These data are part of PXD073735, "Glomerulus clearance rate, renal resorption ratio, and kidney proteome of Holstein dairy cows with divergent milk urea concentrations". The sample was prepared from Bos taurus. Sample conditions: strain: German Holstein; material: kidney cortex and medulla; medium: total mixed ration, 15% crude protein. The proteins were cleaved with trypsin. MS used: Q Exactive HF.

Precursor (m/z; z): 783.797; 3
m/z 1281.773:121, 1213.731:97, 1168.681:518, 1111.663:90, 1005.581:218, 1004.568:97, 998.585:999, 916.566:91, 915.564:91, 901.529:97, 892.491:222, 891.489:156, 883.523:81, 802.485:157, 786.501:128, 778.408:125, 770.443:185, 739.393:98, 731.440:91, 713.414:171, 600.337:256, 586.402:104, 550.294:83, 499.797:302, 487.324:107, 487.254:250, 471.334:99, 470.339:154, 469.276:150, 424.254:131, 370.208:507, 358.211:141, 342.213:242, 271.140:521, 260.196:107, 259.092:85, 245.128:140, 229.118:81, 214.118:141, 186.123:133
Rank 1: GVNVVPFLELIGLPDSIVNILK - 0.99
Modified residues: none; Formula: C111H185N25O30; Explained intensity: 66%; Source protein: Protein FAM210A (FAM210A, Q05B67); Residues: 160-181
Peak assignments: 260.196 y2 +LK, 487.324 y4 +NI, 786.501 y7 +SIV, 901.529 y8 +D, 998.585 y9 +P, 499.797 y9 2+, 1111.663 y10 +L, 1168.681 y11 +G, 1281.773 y12 +I, 271.140 b3 +GVN, 370.208 b4 +V, 469.276 b5 +V, 883.523 y8-H2O, 342.213 a4, 186.123 VN-CO internal, 214.118 VN internal, 245.128 PF internal, 358.211 PFL internal, 487.254 PFLE internal, 600.337 PFLEL internal
Looks chimeric with: ADIHLVELLYYVEELDPSLLANFPLLK (4+), giving 550.294 b5, 731.440 y6, 778.408 b7, 802.485 y7, 891.489 b8, 915.564 y8, 1004.568 b9